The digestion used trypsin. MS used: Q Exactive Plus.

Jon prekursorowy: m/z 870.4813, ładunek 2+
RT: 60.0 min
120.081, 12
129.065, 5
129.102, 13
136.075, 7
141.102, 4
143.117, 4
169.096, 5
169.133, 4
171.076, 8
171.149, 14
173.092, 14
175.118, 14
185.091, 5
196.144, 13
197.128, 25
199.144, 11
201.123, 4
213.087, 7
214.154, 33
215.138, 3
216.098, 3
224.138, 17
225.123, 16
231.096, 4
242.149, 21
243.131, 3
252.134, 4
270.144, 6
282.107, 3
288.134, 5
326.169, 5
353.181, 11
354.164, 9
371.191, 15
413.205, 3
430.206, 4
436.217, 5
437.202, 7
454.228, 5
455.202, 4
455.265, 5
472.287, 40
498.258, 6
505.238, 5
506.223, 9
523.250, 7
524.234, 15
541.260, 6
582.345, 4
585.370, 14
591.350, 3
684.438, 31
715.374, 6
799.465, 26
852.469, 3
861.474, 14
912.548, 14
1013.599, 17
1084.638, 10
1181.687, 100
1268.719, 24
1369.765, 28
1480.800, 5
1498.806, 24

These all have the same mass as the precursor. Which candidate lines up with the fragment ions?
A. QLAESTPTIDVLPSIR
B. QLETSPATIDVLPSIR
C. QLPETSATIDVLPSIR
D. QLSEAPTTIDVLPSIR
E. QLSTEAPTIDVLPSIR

B, i.e. QLETSPATIDVLPSIR. A count of matched b and y ions gives 9 for A, 15 for B, 10 for C, 9 for D and 11 for E.

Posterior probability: 99%
Annotated peaks: PA-CO internal at 141.102 | PA internal at 169.096 | AT internal at 173.092 | y1 at 175.118 | SP internal at 185.091 | TI-H2O internal at 197.128 | SI internal at 201.123 | ET-H2O internal at 213.087 | a2 at 214.154 | TI internal at 215.138 | b2-H2O at 224.138 | b2-NH3 at 225.123 | ET internal at 231.096 | b2 at 242.149 | LE internal at 243.131 | PAT-H2O internal at 252.134 | PAT internal at 270.144 | b3-H2O at 353.181 | b3-NH3 at 354.164 | b3 at 371.191 | b4-H2O at 454.228 | y4-NH3 at 455.265 | y4 at 472.287 | PATID internal at 498.258 | b5-H2O at 541.260 | y11-H2O++ at 582.345 | y5 at 585.370 | y11++ at 591.350 | y6 at 684.438 | y7 at 799.465 | p-H2O++ at 861.474 | y8 at 912.548 | y9 at 1013.599 | y10 at 1084.638 | y11 at 1181.687 | y12 at 1268.719 | y13 at 1369.765 | y14-H2O at 1480.800 | y14 at 1498.806